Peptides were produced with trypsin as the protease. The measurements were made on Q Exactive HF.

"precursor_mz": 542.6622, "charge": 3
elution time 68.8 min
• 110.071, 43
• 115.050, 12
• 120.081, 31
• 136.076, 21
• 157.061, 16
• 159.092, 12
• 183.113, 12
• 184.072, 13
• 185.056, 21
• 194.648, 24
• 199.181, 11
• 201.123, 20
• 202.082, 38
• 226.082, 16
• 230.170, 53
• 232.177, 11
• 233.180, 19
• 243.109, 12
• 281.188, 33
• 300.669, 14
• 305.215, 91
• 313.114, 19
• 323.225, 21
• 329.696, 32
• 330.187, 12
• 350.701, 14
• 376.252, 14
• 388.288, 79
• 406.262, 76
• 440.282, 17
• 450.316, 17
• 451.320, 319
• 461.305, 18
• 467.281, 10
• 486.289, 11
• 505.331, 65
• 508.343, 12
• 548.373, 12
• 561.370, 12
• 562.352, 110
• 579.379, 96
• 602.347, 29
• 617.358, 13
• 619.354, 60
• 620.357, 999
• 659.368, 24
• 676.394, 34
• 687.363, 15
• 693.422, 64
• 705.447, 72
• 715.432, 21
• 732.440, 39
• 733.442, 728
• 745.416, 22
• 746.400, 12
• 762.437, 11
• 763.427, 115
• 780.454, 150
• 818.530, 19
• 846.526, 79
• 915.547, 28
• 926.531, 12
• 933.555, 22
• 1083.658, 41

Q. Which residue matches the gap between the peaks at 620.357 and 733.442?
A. Gap: 113.085 | Match: leucine or isoleucine (L/I) | Residue mass: 113.084

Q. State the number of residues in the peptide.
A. Residues: 9.

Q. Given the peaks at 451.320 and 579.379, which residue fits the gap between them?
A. The spacing comes out at 128.059. That corresponds to glutamine (Q), residue mass 128.059.

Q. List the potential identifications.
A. (+304.21)-TVDLISNQK(+304.21) - firm

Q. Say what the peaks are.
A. 451.320 = y1 +K(+304.21), 579.379 = y2 +Q, 693.422 = y3 +N, 780.454 = y4 +S, 406.262 = b1 +(+304.21)-T, 505.331 = b2 +V, 620.357 = b3 +D, 733.442 = b4 +L, 846.526 = b5 +I, 933.555 = b6 +S, 561.370 = y2-H2O, 562.352 = y2-NH3, 676.394 = y3-NH3, 762.437 = y4-H2O, 763.427 = y4-NH3, 602.347 = b3-H2O, 715.432 = b4-H2O, 915.547 = b6-H2O, 705.447 = a4, 818.530 = a5, 183.113 = int IS-H2O, 184.072 = int SN-H2O, 201.123 = int IS, 202.082 = int SN, 243.109 = int NQ, 305.215 = whole tag

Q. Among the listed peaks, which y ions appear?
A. y1, y2, y3 and y4.

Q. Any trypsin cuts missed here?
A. No missed cleavages.

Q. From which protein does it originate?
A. Spectrin, beta, non-erythrocytic 4 (Sptbn4, A0A0G2K677), residues 377 to 385.